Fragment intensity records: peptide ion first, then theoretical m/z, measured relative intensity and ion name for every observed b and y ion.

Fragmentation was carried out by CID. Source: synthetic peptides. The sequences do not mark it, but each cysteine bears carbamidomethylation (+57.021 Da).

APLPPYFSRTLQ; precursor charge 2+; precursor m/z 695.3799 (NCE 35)
260.160|1 (y2)
282.181|2 (b3)
361.208|1 (y3)
376.208|1 (y6²⁺)
379.234|1 (b4)
457.740|1 (y7²⁺)
476.287|1 (b5)
506.267|2 (y8²⁺)
515.279|1 (b9²⁺)
517.309|1 (y4)
554.793|100 (y9²⁺)
565.803|1 (b10²⁺)
604.341|2 (y5)
611.335|5 (y10²⁺)
622.345|6 (b11²⁺)
639.350|1 (b6)
659.861|2 (y11²⁺)
751.410|2 (y6)
786.419|1 (b7)
873.451|1 (b8)
914.473|1 (y7)
1011.526|9 (y8)
1029.552|1 (b9)
1108.579|16 (y9)
1130.599|1 (b10)
1221.663|2 (y10)
1243.683|1 (b11)
1318.715|1 (y11)

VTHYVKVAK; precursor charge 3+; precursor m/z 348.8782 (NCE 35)
147.113|2 (y1)
159.113|1 (y3²⁺)
169.595|1 (b3²⁺)
201.123|9 (b2)
218.150|2 (y2)
223.160|1 (y4²⁺)
251.126|1 (b4²⁺)
272.694|1 (y5²⁺)
300.661|3 (b5²⁺)
317.218|7 (y3)
338.182|12 (b3)
354.226|1 (y6²⁺)
364.708|4 (b6²⁺)
422.756|47 (y7²⁺)
449.761|11 (b8²⁺)
473.279|100 (y8²⁺)
501.246|2 (b4)
544.382|1 (y5)
600.314|2 (b5)
707.445|6 (y6)
728.409|1 (b6)

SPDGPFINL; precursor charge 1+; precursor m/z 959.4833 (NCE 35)
300.119|1 (b3)
357.140|1 (b4)
359.229|2 (y3)
454.193|1 (b5)
506.297|1 (y4)
601.262|22 (b6)
603.350|18 (y5)
660.372|25 (y6)
714.346|100 (b7)
775.398|7 (y7)
828.389|34 (b8)
872.451|8 (y8)

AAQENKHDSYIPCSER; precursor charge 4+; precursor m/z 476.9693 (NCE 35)
136.074|1 (imm Y)
143.081|1 (b2)
175.119|1 (y1)
196.100|1 (y3²⁺)
260.465|1 (b7³⁺)
271.140|1 (b3)
276.116|1 (y4²⁺)
304.162|2 (y2)
324.642|72 (y5²⁺)
327.818|1 (b9³⁺)
381.184|1 (y6²⁺)
382.172|1 (b10³⁺)
391.194|15 (y3)
400.183|4 (b4)
419.867|6 (b11³⁺)
421.852|1 (y10³⁺)
447.707|1 (b8²⁺)
452.218|2 (b12³⁺)
462.716|1 (y7²⁺)
464.551|1 (y11³⁺)
491.223|1 (b9²⁺)
502.565|1 (y12³⁺)
506.232|5 (y8²⁺)
514.226|1 (b5)
534.572|1 (b14³⁺)
551.224|7 (y4)
563.745|4 (y9²⁺)
572.755|57 (b10²⁺)
577.586|1 (b15³⁺)
588.265|1 (y14³⁺)
629.297|100 (b11²⁺)
642.321|1 (b6)
648.277|26 (y5)
677.823|3 (b12²⁺)
696.322|1 (y11²⁺)
753.344|1 (y12²⁺)
757.838|1 (b13²⁺)
761.361|1 (y6)
779.379|1 (b7)
894.406|1 (b8)
1257.586|1 (b11)